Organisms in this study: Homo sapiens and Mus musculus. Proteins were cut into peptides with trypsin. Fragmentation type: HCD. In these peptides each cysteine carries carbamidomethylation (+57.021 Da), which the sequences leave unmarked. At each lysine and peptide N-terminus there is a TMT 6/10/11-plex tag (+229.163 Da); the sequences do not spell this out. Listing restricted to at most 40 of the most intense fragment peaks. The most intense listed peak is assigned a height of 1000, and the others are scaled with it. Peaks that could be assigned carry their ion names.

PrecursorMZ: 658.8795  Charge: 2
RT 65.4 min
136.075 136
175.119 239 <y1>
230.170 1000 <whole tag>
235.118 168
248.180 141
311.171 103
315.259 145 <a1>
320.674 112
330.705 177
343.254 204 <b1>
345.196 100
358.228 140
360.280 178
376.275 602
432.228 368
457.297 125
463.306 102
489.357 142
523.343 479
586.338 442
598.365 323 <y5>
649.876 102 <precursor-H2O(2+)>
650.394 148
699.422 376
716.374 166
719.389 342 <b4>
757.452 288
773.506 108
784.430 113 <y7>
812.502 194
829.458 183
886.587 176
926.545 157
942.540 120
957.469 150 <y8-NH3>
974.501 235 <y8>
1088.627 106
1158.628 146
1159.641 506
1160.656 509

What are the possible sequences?
LW(kyn)GEPVNLR (prob. 90%)

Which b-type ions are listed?
b1 and b4.

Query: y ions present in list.
y1, y5, y7 and y8.